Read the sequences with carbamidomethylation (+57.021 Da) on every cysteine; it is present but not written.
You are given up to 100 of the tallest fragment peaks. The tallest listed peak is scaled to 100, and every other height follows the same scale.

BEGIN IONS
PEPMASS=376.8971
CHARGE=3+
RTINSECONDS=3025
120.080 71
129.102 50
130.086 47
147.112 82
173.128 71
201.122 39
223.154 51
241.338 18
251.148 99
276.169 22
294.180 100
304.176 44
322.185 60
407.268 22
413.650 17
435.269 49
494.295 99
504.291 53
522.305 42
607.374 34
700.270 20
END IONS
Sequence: HLALSLSLFK
Posterior probability: 99%
Mods: none; Formula: C54H89N13O13; Calculated monoisotopic mass: 1127.6703 Da; Bonds covered: 8 of 9; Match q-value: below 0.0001; Measured neutral mass: 1127.669 Da
Ions assigned: 147.112: y1, 294.180: y2, 407.268: y3, 494.295: y4, 607.374: y5, 251.148: b2, 322.185: b3, 435.269: b4, 522.305: b5, 129.102: y1-H2O, 130.086: y1-NH3, 276.169: y2-H2O, 304.176: b3-H2O, 504.291: b5-H2O, 223.154: a2, 173.128: internal LS-CO, 201.122: internal LS, 120.080: imm. F

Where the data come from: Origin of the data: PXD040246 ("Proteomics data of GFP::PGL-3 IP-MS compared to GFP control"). The sample was taken from Caenorhabditis elegans. Conditions of this sample: material: embryos; treatment: heat stress (26 °C); extract: GFP-Trap immunoprecipitation. The digesting enzyme was trypsin. Spectra from Orbitrap Exploris 480, fragmentation method HCD.